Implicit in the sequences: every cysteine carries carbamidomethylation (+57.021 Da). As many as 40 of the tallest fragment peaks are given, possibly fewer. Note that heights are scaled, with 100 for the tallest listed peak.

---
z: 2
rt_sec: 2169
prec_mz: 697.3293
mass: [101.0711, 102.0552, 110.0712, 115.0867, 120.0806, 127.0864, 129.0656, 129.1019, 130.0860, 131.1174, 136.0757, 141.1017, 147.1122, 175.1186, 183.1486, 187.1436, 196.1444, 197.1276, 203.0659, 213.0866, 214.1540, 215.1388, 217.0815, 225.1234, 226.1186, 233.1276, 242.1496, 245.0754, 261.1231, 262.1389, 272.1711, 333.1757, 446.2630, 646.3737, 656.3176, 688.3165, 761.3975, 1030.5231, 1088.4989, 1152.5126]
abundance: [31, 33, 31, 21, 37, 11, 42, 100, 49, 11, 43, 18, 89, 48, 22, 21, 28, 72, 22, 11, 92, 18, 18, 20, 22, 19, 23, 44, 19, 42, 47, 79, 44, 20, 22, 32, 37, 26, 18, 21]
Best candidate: QIDEM[Oxidation]DSIIADK (prob. 0.99)
Modifications: oxidation on M5 | Monoisotopic mass: 1392.6443 Da | Explained intensity: 57% | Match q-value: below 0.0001 | From protein: Actin-related protein 2/3 complex subunit 4 (PANT1444_LOCUS5463, A0A7S0E910) | Order not shown by the fragments: Q1-I2, D3-M5, S7-I8
Explained peaks: {"101.0711": "a1+", "102.0552": "imm E", "129.1019": "y1-H2O+", "130.0860": "y1-NH3+", "147.1122": "y1+", "203.0659": "int DS", "214.1540": "a2+", "217.0815": "int DE-CO", "225.1234": "b2-NH3+", "242.1496": "b2+", "245.0754": "int DE", "262.1389": "y2+", "333.1757": "y3+", "446.2630": "y4+", "646.3737": "y6+", "688.3165": "prec-H2O++", "761.3975": "y7+", "1152.5126": "y10+"}

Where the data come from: The sample comes from Phaeocystis antarctica. Protease for the digest: trypsin. The instrument in this experiment was Q Exactive.